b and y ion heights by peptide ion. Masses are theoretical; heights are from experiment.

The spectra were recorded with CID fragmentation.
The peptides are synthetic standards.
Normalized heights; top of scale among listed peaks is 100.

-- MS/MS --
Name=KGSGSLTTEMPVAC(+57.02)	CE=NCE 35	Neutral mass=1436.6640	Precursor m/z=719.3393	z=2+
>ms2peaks
250.086	23 (y2+)
273.156	1 (b3+)
316.174	1 (b7++)
330.177	1 (b4+)
349.154	1 (y3+)
417.209	1 (b5+)
431.219	1 (b9++)
446.207	66 (y4+)
496.740	1 (b10++)
530.293	8 (b6+)
545.266	4 (b11++)
577.247	24 (y5+)
594.800	10 (b12++)
630.319	32 (b13++)
631.341	11 (b7+)
706.290	4 (y6+)
732.389	5 (b8+)
807.338	8 (y7+)
861.431	25 (b9+)
908.385	6 (y8+)
992.472	100 (b10+)
1021.469	1 (y9+)
1089.525	2 (b11+)
1108.501	1 (y10+)
1165.523	1 (y11+)
1188.593	59 (b12+)
1259.630	40 (b13+)
1309.576	1 (y13+)

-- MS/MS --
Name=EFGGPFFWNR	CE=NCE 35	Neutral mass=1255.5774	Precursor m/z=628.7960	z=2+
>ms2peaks
175.119	1 (y1+)
277.118	4 (b2+)
289.162	24 (y2+)
334.140	1 (b3+)
385.193	1 (y5++)
391.161	2 (b4+)
433.719	34 (y6++)
462.230	11 (y7++)
475.241	100 (y3+)
488.214	1 (b5+)
490.741	19 (y8++)
564.275	4 (y9++)
622.310	55 (y4+)
635.282	1 (b6+)
769.378	7 (y5+)
782.351	8 (b7+)
866.431	25 (y6+)
923.452	7 (y7+)
968.430	4 (b8+)
980.474	24 (y8+)
1082.473	1 (b9+)
1127.542	1 (y9+)

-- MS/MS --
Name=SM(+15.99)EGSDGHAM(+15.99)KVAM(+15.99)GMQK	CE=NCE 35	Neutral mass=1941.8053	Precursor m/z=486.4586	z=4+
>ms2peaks
138.089	1 (y2++)
147.113	1 (y1+)
232.120	1 (y4++)
235.075	12 (b2+)
275.171	1 (y2+)
305.638	1 (y5++)
341.157	1 (y6++)
364.117	4 (b3+)
388.487	1 (b11+++)
406.212	1 (y3+)
409.143	3 (b8++)
421.139	4 (b4+)
421.872	4 (y11+++)
440.879	60 (y12+++)
444.661	2 (b9++)
454.738	10 (y8++)
463.233	3 (y4+)
479.221	2 (y13+++)
494.200	1 (b14+++)
508.171	4 (b5+)
508.232	4 (y14+++)
513.208	1 (b15+++)
518.179	1 (b10++)
556.888	1 (b16+++)
563.774	42 (y10++)
570.253	100 (y16+++)
582.226	10 (b11++)
599.574	3 (b17+++)
610.269	2 (y5+)
619.265	12 (y17+++)
623.198	7 (b6+)
632.304	3 (y11++)
660.815	2 (y12++)
667.279	1 (b13++)
681.306	2 (y6+)
718.328	2 (y13++)
740.797	1 (b14++)
761.844	1 (y14++)
769.308	1 (b15++)
780.374	1 (y7+)
790.355	2 (y15++)
817.278	1 (b8+)
834.828	1 (b16++)
908.469	1 (y8+)
928.394	1 (y17++)
1035.351	1 (b10+)
1055.505	1 (y9+)

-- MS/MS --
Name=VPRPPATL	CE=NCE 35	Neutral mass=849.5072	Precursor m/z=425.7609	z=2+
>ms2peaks
132.102	14 (y1+)
197.128	5 (b2+)
225.645	1 (b4++)
233.150	33 (y2+)
274.171	1 (b5++)
304.187	1 (y3+)
309.690	4 (b6++)
327.700	1 (y6++)
353.230	13 (b3+)
360.214	58 (b7++)
376.227	100 (y7++)
401.239	1 (y4+)
450.282	1 (b4+)
498.292	17 (y5+)
547.335	1 (b5+)
618.372	56 (b6+)
654.393	16 (y6+)
719.420	52 (b7+)
751.446	18 (y7+)

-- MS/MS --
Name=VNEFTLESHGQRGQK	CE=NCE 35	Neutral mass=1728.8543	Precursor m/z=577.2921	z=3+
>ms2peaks
214.119	8 (b2+)
275.171	1 (y2+)
332.193	1 (y3+)
337.191	1 (y6++)
343.161	8 (b3+)
405.720	1 (y7++)
449.236	6 (y8++)
488.294	1 (y4+)
490.230	2 (b4+)
513.757	7 (y9++)
529.251	1 (b9++)
557.762	1 (b10++)
570.299	18 (y10++)
591.277	1 (b5+)
616.353	1 (y5+)
620.823	52 (y11++)
621.791	8 (b11++)
673.374	1 (y6+)
694.357	54 (y12++)
699.842	1 (b12++)
704.361	1 (b6+)
728.352	2 (b13++)
758.879	100 (y13++)
792.382	2 (b14++)
815.900	46 (y14++)
833.404	1 (b7+)
897.465	1 (y8+)
1057.495	1 (b9+)

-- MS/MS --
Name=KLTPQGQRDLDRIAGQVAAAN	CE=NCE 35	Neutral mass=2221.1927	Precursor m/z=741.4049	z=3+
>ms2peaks
242.186	4 (b2+)
275.135	1 (y3+)
284.676	1 (b5++)
313.187	1 (b6++)
343.234	4 (b3+)
346.172	1 (y4+)
377.216	1 (b7++)
440.287	1 (b4+)
445.241	1 (y5+)
455.267	1 (b8++)
485.775	1 (y10++)
512.780	14 (b9++)
568.345	4 (b5+)
573.299	1 (y6+)
599.831	1 (y12++)
625.367	4 (b6+)
626.836	43 (b11++)
630.321	4 (y7+)
657.344	3 (y13++)
701.358	1 (y8+)
735.395	1 (y14++)
753.425	2 (b7+)
761.428	3 (b13++)
796.947	9 (b14++)
799.424	1 (y15++)
814.442	1 (y9+)
825.458	7 (b15++)
889.487	24 (b16++)
909.526	2 (b8+)
939.021	51 (b17++)
940.490	35 (y18++)
970.543	15 (y10+)
974.540	66 (b18++)
991.014	37 (y19++)
1010.058	69 (b19++)
1024.553	1 (b9+)
1045.577	100 (b20++)
1047.556	52 (y20++)
1085.570	1 (y11+)
1137.637	1 (b10+)
1198.654	2 (y12+)
1252.664	1 (b11+)
1313.681	1 (y13+)
1469.782	1 (y14+)

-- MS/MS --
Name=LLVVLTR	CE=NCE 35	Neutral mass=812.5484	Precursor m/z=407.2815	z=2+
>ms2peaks
175.119	1 (y1+)
227.175	47 (b2+)
276.167	7 (y2+)
294.197	5 (y5++)
326.244	19 (b3+)
350.739	3 (y6++)
389.251	13 (y3+)
425.312	7 (b4+)
488.319	32 (y4+)
538.396	4 (b5+)
587.388	100 (y5+)
639.444	1 (b6+)
700.472	31 (y6+)

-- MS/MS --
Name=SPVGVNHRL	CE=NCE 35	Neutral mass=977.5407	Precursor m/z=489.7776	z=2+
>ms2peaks
185.092	9 (b2+)
270.156	1 (y4++)
284.160	18 (b3+)
288.203	8 (y2+)
319.690	2 (y5++)
341.182	17 (b4+)
348.201	22 (y6++)
397.735	59 (y7++)
424.230	38 (b8++)
425.262	15 (y3+)
440.250	18 (b5+)
446.262	42 (y8++)
539.305	48 (y4+)
554.293	4 (b6+)
638.373	17 (y5+)
691.352	5 (b7+)
695.395	100 (y6+)
794.463	24 (y7+)
847.453	1 (b8+)
891.516	1 (y8+)

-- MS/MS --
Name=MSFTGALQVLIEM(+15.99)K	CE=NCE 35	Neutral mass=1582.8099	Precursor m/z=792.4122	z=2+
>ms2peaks
294.148	14 (y2+)
366.148	3 (b3+)
423.191	48 (y3+)
467.196	8 (b4+)
495.289	1 (y8++)
524.217	4 (b5+)
536.275	100 (y4+)
559.318	14 (y10++)
595.254	10 (b6+)
609.842	5 (y11++)
649.359	46 (y5+)
683.376	20 (y12++)
708.339	17 (b7+)
726.892	7 (y13++)
748.427	43 (y6+)
836.397	13 (b8+)
876.486	50 (y7+)
935.466	24 (b9+)
989.570	44 (y8+)
1048.550	60 (b10+)
1060.607	17 (y9+)
1117.629	49 (y10+)
1161.634	58 (b11+)
1218.676	24 (y11+)
1290.676	11 (b12+)
1365.745	3 (y12+)
1437.712	10 (b13+)
1452.777	1 (y13+)

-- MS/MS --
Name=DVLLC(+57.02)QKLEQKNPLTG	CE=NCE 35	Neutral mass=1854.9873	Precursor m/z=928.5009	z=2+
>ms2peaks
290.171	3 (y3+)
328.187	34 (b3+)
387.224	50 (y4+)
441.271	19 (b4+)
500.277	4 (y9++)
501.267	29 (y5+)
550.294	3 (b9++)
564.325	6 (y10++)
601.301	17 (b5+)
614.324	2 (b10++)
628.354	11 (y11++)
629.362	32 (y6+)
678.371	8 (b11++)
708.369	15 (y12++)
729.360	23 (b6+)
735.393	73 (b12++)
757.420	41 (y7+)
764.911	30 (y13++)
783.919	43 (b13++)
821.453	54 (y14++)
840.461	100 (b14++)
857.455	14 (b7+)
870.987	61 (y15++)
886.463	37 (y8+)
890.985	97 (b15++)
970.539	43 (b8+)
999.547	27 (y9+)
1099.582	83 (b9+)
1127.642	29 (y10+)
1227.640	52 (b10+)
1255.700	13 (y11+)
1355.735	66 (b11+)
1415.731	23 (y12+)
1469.778	49 (b12+)
1528.815	7 (y13+)
1566.831	1 (b13+)
1641.899	1 (y14+)
1679.915	1 (b14+)
1740.968	1 (y15+)

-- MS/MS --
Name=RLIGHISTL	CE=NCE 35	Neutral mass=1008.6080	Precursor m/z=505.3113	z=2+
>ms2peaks
233.150	22 (y2+)
270.192	4 (b2+)
289.182	27 (b5++)
314.177	1 (y6++)
320.182	14 (y3+)
345.724	57 (b6++)
383.277	16 (b3+)
389.240	100 (b7++)
427.261	4 (y8++)
433.266	6 (y4+)
439.764	66 (b8++)
440.298	66 (b4+)
570.325	3 (y5+)
577.357	83 (b5+)
627.346	8 (y6+)
690.441	93 (b6+)
740.430	3 (y7+)
777.473	29 (b7+)
853.514	1 (y8+)
878.521	2 (b8+)

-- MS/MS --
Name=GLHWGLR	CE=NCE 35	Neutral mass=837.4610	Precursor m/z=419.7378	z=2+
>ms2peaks
171.113	1 (b2+)
175.119	2 (y1+)
266.156	1 (y4++)
288.203	1 (y2+)
308.172	16 (b3+)
332.682	1 (b6++)
334.685	100 (y5++)
345.224	15 (y3+)
391.227	2 (y6++)
494.251	5 (b4+)
531.304	40 (y4+)
551.273	1 (b5+)
664.357	2 (b6+)
668.363	8 (y5+)
781.447	1 (y6+)